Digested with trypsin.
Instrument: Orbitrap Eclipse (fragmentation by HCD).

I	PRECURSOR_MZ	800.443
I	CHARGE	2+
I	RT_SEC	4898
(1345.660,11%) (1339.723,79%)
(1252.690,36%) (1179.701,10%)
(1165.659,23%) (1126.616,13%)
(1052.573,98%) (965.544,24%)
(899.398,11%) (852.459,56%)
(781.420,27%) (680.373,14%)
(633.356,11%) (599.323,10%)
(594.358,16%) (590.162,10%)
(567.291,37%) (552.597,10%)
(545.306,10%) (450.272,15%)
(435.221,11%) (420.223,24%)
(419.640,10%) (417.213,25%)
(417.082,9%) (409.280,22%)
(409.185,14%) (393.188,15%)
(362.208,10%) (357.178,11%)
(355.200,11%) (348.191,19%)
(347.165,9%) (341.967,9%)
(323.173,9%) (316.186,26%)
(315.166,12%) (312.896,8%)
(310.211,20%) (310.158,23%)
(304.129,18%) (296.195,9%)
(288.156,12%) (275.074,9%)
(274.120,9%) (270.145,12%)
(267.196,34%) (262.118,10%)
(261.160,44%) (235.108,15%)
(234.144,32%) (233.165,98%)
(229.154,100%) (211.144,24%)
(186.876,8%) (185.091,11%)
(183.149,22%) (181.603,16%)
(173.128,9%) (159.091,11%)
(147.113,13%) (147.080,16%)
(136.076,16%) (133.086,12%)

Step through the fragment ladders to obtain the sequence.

The neutral mass of the precursor (m/z 800.443, 2+) is 1598.871 Da.

y ions in order from the C-terminus, measured from water plus a proton (19.018):
y1 147.113: +128.095 = K
y2 234.144: +87.031 = S
y3 420.223: +186.079 = W
y4 567.291: +147.068 = F
y5 680.373: +113.082 = L/I
y6 781.420: +101.047 = T
y7 852.459: +71.039 = A
y8 965.544: +113.085 = L/I
y9 1052.573: +87.029 = S
y10 1165.659: +113.086 = L/I
y11 1252.690: +87.031 = S
y12 1339.723: +87.033 = S
End of the y ladder to MH+: 260.16 = possibly F + L/I

b-ion series, N-terminus onward, starting at 1.007 (a proton):
b2 261.160: +260.153 = possibly F + L/I
b3 348.191: +87.031 = S
b4 435.221: +87.030 = S

The steps fix <260.153>SSLSLATLFWSK, where a mass stands for residues that they leave open. Each L may be isoleucine.

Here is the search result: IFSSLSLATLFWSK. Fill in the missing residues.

IF weighs 260.152, for the gap of 260.153.
Its calculated mass is 1598.871 Da, and the precursor gives 1598.871.

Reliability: 0.99
Peaks accounted for: 147.113 (y1), 159.091 (immonium W), 233.165 (a2), 234.144 (y2), 235.108 (int FS), 261.160 (b2), 270.145 (int SSL-H2O), 274.120 (int WS), 288.156 (int SSL), 348.191 (b3), 362.208 (int TLF), 417.213 (b4-H2O), 420.223 (y3), 435.221 (b4), 567.291 (y4), 680.373 (y5), 781.420 (y6), 852.459 (y7), 965.544 (y8), 1052.573 (y9), 1165.659 (y10), 1252.690 (y11), 1339.723 (y12)